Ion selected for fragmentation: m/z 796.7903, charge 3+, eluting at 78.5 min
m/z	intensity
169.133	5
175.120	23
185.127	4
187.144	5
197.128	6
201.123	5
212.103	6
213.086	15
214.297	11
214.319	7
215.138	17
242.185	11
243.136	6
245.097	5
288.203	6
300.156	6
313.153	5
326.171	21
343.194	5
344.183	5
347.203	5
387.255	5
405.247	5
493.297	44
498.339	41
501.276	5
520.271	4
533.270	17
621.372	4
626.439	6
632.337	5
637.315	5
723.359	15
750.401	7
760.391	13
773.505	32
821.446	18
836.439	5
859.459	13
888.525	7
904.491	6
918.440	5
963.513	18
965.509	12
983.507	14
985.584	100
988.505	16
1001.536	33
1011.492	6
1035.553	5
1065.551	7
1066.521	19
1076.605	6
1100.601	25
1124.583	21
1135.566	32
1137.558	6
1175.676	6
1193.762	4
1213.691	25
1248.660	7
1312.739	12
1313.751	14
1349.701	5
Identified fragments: 175.12 = y1, 288.20 = y2, 498.34 = y4, 626.44 = y5, 773.51 = y6, 387.26 = y6 2+, 888.53 = y7, 985.58 = y8, 493.30 = y8 2+, 1100.60 = y9, 1213.69 = y10, 1312.74 = y11, 242.19 = b2, 405.25 = b3, 520.27 = b4, 963.51 = b9, 1076.61 = b10, 1175.68 = b11, 185.13 = int(AL), 187.14 = int(LT-CO), 197.13 = int(LT-H2O), 213.09 = int(DP), 215.14 = int(LT), 326.17 = int(IDP), 1313.75 = y11 isotope
Likeliest peptide: LKYDLTGTALVIDPDFKPILR (confidence 99%)
Error: +1.1 ppm
Intensity explained: 55%
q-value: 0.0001
Protein: NTR domain-containing protein (DPMN_187031, A0A9D4DN93)
Protein positions: 1496-1516
Observed mass: 2387.349 Da
Residues the ladder does not order: L1-K2, L5-A9, P18-I19

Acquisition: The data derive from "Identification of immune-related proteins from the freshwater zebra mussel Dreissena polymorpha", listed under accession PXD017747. Sample origin: Dreissena polymorpha. Enzyme: trypsin. Run on Q Exactive HF.